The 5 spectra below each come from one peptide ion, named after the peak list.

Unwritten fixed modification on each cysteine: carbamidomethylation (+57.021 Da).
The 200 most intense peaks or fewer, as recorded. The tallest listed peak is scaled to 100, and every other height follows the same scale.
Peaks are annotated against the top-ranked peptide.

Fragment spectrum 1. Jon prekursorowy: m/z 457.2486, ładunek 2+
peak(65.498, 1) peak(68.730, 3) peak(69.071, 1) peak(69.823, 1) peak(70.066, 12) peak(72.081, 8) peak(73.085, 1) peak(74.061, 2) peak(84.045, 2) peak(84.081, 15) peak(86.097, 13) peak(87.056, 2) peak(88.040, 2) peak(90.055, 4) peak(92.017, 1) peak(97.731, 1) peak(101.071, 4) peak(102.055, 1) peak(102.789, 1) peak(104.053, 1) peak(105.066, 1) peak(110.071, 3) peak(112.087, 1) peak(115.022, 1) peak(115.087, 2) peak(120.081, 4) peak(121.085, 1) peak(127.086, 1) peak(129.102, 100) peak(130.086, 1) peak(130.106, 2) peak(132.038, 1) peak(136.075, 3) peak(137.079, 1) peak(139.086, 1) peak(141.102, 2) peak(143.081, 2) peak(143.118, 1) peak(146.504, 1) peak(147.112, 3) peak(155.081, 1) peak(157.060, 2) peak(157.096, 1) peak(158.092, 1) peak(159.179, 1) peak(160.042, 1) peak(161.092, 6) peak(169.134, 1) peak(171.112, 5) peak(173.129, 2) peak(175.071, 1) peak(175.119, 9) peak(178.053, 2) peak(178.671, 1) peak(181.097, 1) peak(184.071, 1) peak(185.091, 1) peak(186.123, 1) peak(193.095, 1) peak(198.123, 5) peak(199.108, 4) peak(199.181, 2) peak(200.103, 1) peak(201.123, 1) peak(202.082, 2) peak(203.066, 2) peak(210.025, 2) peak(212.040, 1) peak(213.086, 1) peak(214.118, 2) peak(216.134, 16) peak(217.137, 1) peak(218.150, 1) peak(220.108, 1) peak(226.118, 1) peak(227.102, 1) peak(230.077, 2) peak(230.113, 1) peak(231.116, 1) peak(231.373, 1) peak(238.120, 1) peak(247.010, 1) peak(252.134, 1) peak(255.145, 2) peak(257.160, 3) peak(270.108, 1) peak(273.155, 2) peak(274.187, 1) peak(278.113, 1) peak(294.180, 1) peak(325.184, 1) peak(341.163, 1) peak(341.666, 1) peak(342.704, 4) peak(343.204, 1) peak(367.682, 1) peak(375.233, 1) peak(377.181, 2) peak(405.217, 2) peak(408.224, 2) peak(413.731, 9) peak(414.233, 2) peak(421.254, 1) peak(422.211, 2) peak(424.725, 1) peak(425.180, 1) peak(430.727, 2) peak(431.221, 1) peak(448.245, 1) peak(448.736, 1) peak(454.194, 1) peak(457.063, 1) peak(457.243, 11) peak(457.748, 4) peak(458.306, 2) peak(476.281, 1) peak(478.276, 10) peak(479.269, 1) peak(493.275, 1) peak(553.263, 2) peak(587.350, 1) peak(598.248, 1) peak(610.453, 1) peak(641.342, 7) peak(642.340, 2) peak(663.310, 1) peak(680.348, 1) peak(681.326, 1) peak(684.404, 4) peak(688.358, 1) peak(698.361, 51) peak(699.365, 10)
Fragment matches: y1 (175.119); y2 (274.187); y3 (421.254); y4 (478.276); y5 (641.342); y6 (698.361); y7(2+) (413.731); b2 (216.134); b3 (273.155); y1-17 (158.092); y2-17 (257.160); y7-17(2+) (405.217); b2-18 (198.123); b2-17 (199.108); b3-18 (255.145); b5-18(2+) (238.120); parent-18(2+) (448.245); parent-17(2+) (448.736); int GYG (278.113); int GYGF (425.180); immonium V (72.081); immonium K-17 (84.081); immonium R-17 (112.087); immonium F (120.081); immonium Y (136.075); immonium V+i (73.085); immonium F+i (121.085); immonium Y+i (137.079); b2+i (217.137); y7(2+)+i (414.233); y5+i (642.340); y6+i (699.365)
ID: SKGYGFVR, probability 99%
Precursor error: +1.0 ppm | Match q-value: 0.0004

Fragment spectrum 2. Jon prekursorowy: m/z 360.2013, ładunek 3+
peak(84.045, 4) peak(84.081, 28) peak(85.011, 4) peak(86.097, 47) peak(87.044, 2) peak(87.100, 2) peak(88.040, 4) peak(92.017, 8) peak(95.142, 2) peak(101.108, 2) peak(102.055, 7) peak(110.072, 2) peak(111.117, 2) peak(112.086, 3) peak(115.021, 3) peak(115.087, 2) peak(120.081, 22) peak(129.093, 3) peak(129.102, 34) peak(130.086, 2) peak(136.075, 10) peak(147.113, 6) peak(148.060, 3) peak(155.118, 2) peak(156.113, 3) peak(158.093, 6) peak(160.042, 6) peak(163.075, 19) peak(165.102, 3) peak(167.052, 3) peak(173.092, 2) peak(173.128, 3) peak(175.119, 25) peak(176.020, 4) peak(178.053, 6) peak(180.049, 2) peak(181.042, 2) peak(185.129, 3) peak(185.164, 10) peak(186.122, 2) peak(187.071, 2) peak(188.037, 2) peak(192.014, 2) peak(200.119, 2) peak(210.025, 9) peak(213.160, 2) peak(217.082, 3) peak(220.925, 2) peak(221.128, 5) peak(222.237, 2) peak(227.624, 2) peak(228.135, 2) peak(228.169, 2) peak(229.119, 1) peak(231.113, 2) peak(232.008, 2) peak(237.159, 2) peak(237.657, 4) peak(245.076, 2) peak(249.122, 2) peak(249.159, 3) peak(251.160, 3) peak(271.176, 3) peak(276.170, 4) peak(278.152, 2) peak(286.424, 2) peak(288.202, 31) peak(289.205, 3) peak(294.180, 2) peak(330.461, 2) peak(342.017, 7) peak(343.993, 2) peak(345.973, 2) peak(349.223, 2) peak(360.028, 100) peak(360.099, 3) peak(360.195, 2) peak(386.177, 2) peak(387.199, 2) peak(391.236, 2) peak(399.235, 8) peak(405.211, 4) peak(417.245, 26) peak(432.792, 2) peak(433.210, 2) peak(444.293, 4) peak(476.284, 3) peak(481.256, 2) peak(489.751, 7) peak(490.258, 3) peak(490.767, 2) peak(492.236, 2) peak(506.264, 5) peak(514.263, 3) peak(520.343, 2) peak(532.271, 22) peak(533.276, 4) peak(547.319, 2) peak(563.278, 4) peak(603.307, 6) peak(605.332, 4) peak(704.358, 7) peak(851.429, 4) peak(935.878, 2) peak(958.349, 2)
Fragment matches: y1 (175.119); y2 (288.202); y3 (417.245); y4 (532.271); y5 (603.307); y6 (704.358); y7 (851.429); b2 (228.169); b4 (476.284); b5 (547.319); y1-17 (158.093); y2-17 (271.176); y3-18 (399.235); y3-18(2+) (200.119); y4-18 (514.263); y8-18(2+) (481.256); b7-18(2+) (387.199); int TA (173.092); int AD (187.071); int DE-28 (217.082); int FT-28 (221.128); int FT-18 (231.113); int DE (245.076); int FT (249.122); int KF (276.170); immonium E-18 (84.045); immonium K-17 (84.081); immonium L/I (86.097); immonium D (88.040); immonium K (101.108); immonium E (102.055); immonium R-17 (112.086); immonium F (120.081); immonium L/I+i (87.100); y2+i (289.205); y4+i (533.276)
ID: VKFTADELR, probability 98%
Precursor error: +0.2 ppm | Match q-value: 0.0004 | From protein: Elongation factor 2 (LOS1, Q9ASR1)

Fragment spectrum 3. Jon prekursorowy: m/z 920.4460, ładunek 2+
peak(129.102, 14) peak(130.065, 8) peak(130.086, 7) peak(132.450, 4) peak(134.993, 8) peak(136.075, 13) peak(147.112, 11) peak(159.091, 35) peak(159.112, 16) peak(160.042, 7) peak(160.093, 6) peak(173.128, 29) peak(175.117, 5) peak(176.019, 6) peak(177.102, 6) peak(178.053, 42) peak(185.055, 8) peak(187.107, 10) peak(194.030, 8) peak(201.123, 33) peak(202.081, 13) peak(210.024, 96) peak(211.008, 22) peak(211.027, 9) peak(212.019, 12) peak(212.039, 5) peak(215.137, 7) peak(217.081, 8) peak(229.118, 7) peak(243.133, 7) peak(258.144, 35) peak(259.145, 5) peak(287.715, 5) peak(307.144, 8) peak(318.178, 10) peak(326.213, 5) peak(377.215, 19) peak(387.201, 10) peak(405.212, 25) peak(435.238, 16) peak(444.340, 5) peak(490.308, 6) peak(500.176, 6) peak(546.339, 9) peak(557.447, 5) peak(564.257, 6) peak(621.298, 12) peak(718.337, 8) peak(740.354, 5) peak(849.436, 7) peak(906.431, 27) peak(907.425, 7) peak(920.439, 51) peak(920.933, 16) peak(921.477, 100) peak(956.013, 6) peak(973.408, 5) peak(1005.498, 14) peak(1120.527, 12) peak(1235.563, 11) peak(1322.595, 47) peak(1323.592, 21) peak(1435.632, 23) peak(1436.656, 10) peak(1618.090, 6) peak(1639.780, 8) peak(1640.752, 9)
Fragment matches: y1 (147.112); y2 (307.144); y3 (435.238); y5 (621.298); y8 (906.431); y9 (1005.498); y10 (1120.527); y11 (1235.563); y12 (1322.595); y13(2+) (718.337); y15 (1639.780); b2 (201.123); b3 (258.144); b4 (405.212); y1-18 (129.102); y1-17 (130.086); b4-18 (387.201); a2 (173.128); a4 (377.215); parent(2+) (920.439); int IGF (318.178); b3+i (259.145); parent(2+)+i (920.933); y12+i (1323.592)
ID: SIGFISDDVGLDADKCK, probability 99%
Precursor error: +2.9 ppm | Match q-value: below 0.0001

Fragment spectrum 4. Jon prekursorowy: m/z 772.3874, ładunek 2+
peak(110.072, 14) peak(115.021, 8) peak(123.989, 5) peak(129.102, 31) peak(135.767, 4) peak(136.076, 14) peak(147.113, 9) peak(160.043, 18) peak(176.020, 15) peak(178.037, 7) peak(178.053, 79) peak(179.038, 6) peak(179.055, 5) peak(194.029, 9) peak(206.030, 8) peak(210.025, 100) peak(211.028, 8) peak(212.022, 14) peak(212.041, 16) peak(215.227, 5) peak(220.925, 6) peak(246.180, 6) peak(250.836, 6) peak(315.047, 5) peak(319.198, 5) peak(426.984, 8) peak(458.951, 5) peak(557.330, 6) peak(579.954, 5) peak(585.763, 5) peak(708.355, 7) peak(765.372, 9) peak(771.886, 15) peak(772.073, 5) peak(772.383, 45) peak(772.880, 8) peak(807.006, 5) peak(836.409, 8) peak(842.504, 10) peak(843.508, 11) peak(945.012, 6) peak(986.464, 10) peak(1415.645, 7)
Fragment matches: y1 (147.113); y3 (319.198); y7 (765.372); y13 (1415.645); b6 (708.355); b8 (836.409); y1-18 (129.102); parent(2+) (772.383); immonium Y (136.076); parent(2+)+i (772.880)
ID: KTYSDLAGPEYTAK, probability 90%
Precursor error: +2.4 ppm | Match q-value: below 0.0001 | From protein: Mitochondrial phosphate carrier protein 3, mitochondrial (MPT3, Q9FMU6)

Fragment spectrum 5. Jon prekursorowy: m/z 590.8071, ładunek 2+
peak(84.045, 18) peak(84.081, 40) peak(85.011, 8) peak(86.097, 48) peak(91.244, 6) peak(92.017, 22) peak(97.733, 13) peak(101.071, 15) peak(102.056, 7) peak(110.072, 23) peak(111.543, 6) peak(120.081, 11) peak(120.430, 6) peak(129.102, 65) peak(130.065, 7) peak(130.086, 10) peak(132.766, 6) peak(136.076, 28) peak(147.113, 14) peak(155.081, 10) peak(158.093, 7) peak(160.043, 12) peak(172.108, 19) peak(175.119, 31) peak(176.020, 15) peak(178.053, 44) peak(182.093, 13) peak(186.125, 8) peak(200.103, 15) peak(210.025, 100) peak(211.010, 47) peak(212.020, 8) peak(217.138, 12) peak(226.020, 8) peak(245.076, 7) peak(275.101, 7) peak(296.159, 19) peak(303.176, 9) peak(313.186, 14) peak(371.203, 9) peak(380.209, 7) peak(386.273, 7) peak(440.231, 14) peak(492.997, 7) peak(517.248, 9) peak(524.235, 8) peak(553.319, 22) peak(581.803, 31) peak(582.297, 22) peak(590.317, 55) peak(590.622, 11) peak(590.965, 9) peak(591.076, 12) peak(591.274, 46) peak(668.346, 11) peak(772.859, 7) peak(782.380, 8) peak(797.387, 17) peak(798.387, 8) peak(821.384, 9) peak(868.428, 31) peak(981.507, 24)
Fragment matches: y1 (175.119); y2 (303.176); y3 (440.231); y4 (553.319); y5 (668.346); y6 (797.387); y7 (868.428); y8 (981.507); b2 (200.103); b3 (313.186); y1-17 (158.093); b2-18 (182.093); b3-17 (296.159); a1 (101.071); a2 (172.108); parent-18(2+) (581.803); parent-17(2+) (582.297); immonium E-18 (84.045); immonium L/I (86.097); immonium E (102.056); immonium H (110.072); y6+i (798.387)
ID: QALAEDLHQR, probability 99%
Precursor error: +0.0 ppm | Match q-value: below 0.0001

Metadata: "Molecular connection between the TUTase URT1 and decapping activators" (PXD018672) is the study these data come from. The analysed material came from Arabidopsis thaliana. Arabidopsis plants expressing tagged URT1 or a mutant form (m1URT1) were used for immunoprecipitation with formaldehyde crosslinking, followed by LC-MS/MS to find URT1 interacting proteins. Tagged-URT1 pull-downs were compared with control pull-downs from Col-0 or GFP-only plants. The enzyme used for digestion was trypsin.